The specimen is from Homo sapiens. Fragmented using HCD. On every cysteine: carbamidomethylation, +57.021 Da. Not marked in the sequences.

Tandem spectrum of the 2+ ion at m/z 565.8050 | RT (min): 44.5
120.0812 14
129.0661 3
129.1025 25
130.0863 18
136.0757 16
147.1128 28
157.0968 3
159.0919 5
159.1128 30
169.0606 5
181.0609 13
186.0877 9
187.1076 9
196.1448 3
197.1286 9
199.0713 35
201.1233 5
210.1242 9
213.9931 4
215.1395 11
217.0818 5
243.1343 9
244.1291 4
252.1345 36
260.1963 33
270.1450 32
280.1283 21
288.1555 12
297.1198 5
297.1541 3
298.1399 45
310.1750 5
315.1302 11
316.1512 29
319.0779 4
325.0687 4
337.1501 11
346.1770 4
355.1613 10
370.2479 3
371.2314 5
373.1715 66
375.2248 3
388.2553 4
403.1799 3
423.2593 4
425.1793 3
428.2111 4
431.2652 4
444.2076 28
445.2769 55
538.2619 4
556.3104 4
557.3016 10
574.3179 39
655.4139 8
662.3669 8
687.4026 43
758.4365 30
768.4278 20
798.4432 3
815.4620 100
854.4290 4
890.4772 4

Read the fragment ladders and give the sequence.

The precursor's neutral mass is 1129.595 Da, given m/z 565.8050 and charge 2+.

y-ion ladder, read starting at the C-terminus, from H2O plus a proton (19.018):
y1 147.1128: +128.0950 = K
y2 260.1963: +113.0835 = L/I
y3 388.2553: +128.0590 = Q
y4 445.2769: +57.0216 = G
y5 574.3179: +129.0410 = E
y6 687.4026: +113.0847 = L/I
y7 758.4365: +71.0339 = A
y8 815.4620: +57.0255 = G
Whole peptide (MH+) minus the last y ion: 315.14 = possibly E + W

Take a proton (1.007) as the start and read the b series from the N-terminus:
b2 217.0818: +216.0745 = possibly D + T, or E + S
b3 316.1512: +99.0694 = V
b4 373.1715: +57.0203 = G
b5 444.2076: +71.0361 = A

Together the steps give <216.0745>VGALEGQLK, with each open stretch written as its mass. Each L may be isoleucine.

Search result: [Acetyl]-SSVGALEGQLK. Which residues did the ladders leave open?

216.0745 Da is [Acetyl]-SS, whose residues add up to 216.075.
Total: 1129.598 Da calculated, 1129.595 Da from the precursor.

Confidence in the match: 0.99
Annotated peaks: 129.07 = internal-GA; 129.10 = y1-H2O; 130.09 = y1-NH3; 147.11 = y1; 157.10 = internal-VG; 159.11 = internal-SV-CO; 186.09 = internal-GQ; 187.11 = internal-SV; 199.07 = b2-H2O; 215.14 = internal-LE-CO; 217.08 = b2; 243.13 = internal-LE; 244.13 = internal-SVG; 260.20 = y2; 288.16 = a3; 297.12 = internal-EGQ-H2O; 298.14 = b3-H2O; 315.13 = internal-EGQ; 316.15 = b3; 355.16 = b4-H2O; 371.23 = y3-NH3; 373.17 = b4; 388.26 = y3; 428.21 = internal-LEGQ; 444.21 = b5; 445.28 = y4; 556.31 = y5-H2O; 574.32 = y5; 687.40 = y6; 758.44 = y7; 815.46 = y8